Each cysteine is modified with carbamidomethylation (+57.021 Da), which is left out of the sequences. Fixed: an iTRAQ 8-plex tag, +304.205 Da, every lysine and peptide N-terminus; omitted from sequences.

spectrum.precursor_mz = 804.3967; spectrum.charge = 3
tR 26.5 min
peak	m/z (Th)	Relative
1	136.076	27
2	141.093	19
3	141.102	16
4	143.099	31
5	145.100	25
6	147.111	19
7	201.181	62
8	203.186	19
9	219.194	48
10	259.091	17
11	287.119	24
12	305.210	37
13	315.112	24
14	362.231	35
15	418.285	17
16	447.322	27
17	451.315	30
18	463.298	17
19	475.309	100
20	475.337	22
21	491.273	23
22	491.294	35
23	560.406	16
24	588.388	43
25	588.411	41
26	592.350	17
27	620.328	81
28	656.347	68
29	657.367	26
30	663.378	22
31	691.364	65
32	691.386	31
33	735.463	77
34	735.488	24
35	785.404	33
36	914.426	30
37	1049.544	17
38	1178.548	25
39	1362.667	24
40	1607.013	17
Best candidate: GLIFPGCPSTYEEPAQQGR (confidence 90%)
Precursor error: -8.8 ppm; Explained intensity: 41%; Observed mass: 2410.168 Da; Order not fixed by the main ion series: P5-S9, T10-Y11, P14-R19
Labelled peaks: 136.076 imm. Y; 305.210 tag ion; 315.112 internal PGC; 362.231 b1; 447.322 a2; 475.309 b2; 560.406 a3; 588.411 b3; 656.347 y6; 735.463 b4; 785.404 y7; 914.426 y8; 1178.548 y10

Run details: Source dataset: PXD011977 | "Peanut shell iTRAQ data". Sample origin: Arachis hypogaea. Sample details: run type: fraction series; material: shell; extract: high-pH reversed-phase peptide fraction; itraq channels: mixed treatment conditions. The protease used was trypsin. Instrument: TripleTOF 5600.